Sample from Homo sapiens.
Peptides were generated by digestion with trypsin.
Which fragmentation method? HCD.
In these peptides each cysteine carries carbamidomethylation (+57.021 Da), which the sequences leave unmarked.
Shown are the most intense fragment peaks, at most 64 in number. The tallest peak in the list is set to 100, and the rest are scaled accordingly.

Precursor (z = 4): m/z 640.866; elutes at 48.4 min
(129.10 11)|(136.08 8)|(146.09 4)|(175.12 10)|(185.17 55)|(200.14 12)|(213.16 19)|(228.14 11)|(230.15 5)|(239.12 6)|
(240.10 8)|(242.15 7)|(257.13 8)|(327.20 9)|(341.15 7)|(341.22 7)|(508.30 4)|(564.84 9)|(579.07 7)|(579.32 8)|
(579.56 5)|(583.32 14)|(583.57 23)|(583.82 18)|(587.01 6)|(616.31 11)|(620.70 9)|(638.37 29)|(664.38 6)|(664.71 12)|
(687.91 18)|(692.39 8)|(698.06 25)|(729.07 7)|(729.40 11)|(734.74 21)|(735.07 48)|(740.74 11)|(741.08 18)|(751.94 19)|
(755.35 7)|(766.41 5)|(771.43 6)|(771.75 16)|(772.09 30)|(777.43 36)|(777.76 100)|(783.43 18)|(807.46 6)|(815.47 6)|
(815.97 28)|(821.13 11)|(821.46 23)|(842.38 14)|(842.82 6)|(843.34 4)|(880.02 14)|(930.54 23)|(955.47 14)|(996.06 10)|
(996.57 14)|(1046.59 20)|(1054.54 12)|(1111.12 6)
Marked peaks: 175.12 (y1+ +R), 508.30 (y7++), 564.84 (y8++ +L), 638.37 (y9++ +F), 687.91 (y10++ +V), 751.94 (y11++ +Q), 815.97 (y12++ +Q), 880.02 (y13++ +K), 587.01 (y13+++), 930.54 (y14++ +T), 620.70 (y14+++), 996.06 (y15++ +M), 664.38 (y15+++), 1046.59 (y16++ +T), 698.06 (y16+++), 740.74 (y17+++ +Q), 783.43 (y18+++ +Q), 821.13 (y19+++ +L), 213.16 (b2+ +VL), 341.22 (b3+ +Q), 807.46 (y12-NH3++), 821.46 (b14-NH3++), 185.17 (a2+), 664.71 (y15+++ iso1), 741.08 (y17+++ iso1), 996.57 (y15++ iso1)
Candidate: VLQQTMTKQQVFLLERWKQR
Match probability: 0.99
PTMs: none; Share of listed intensity explained: 44%; From protein: Mitochondrial genome maintenance exonuclease 1 (MGME1, Q9BQP7); Location: 136-155; Neutral mass: 2559.435 Da; Residues whose order the peaks leave open: L14-Q19